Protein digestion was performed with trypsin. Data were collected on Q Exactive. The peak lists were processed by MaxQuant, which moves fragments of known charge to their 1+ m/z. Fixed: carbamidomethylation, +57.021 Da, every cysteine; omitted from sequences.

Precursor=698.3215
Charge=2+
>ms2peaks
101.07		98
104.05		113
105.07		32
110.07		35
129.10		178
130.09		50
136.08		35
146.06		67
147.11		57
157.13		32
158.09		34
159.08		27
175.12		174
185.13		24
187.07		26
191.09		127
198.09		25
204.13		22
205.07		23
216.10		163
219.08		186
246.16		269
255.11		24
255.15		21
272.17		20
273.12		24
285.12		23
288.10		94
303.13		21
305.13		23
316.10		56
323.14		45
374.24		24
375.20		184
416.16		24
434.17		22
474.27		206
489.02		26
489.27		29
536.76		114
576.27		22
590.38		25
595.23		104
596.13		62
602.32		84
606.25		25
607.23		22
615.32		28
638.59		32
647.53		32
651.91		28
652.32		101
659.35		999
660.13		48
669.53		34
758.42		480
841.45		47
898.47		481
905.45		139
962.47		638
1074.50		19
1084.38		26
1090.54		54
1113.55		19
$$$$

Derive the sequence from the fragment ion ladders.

Precursor at m/z 698.3215 and 2+, hence neutral mass 1394.628 Da.

y fragments, read from the C-terminus, starting with one water and one proton (19.018):
y1 175.12: +156.10 = R
y2 246.16: +71.04 = A
y3 375.20: +129.04 = E
y4 474.27: +99.07 = V
y5 602.32: +128.05 = Q
y6 659.35: +57.03 = G
y7 758.42: +99.07 = V
y8 905.45: +147.03 = M(+15.99)
y9 962.47: +57.02 = G
y10 1090.54: +128.07 = Q
The whole peptide (MH+) lies 305.10 above the last y ion, matching a stretch that the mass alone does not identify

The b ladder begins at 1.007 (a proton) and is read from the N-terminus:
b2 219.08: +218.07 = perhaps A + M(+15.99), or M + S (order unknown)
b4 434.17: +215.09 = perhaps N + T, or Q + S (order unknown)

The complement of y 1090.54 lies 87.02 from b 219.08: S

The steps fix <218.07>SQGM[Oxidation]VGQVEAR, where a mass stands for residues that they leave open.

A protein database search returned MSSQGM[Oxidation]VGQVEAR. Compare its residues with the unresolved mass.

218.07 Da is MS, whose residues add up to 218.073.
Its calculated mass is 1394.628 Da, and the precursor gives 1394.628.

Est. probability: 0.99
Peak labels: 659.35 y6; 962.47 y9; 898.47 y9-CH4SO; 758.42 y7; 246.16 y2; 474.27 y4; 219.08 b2; 375.20 y3; 175.12 y1; 216.10 internal-SQ; 905.45 y8; 191.09 a2; 536.76 y10-H2O²⁺; 104.05 imm M; 101.07 imm Q; 288.10 b3-H2O; 602.32 y5; 1090.54 y10; 841.45 y8-CH4SO; 158.09 y1-NH3; 198.09 internal-SQ-H2O; 416.16 b4-H2O; 273.12 internal-SQG; 255.11 internal-SQG-H2O; 285.12 internal-SSQ-H2O; 205.07 internal-GM[Oxidation]; 434.17 b4; 303.13 internal-SSQ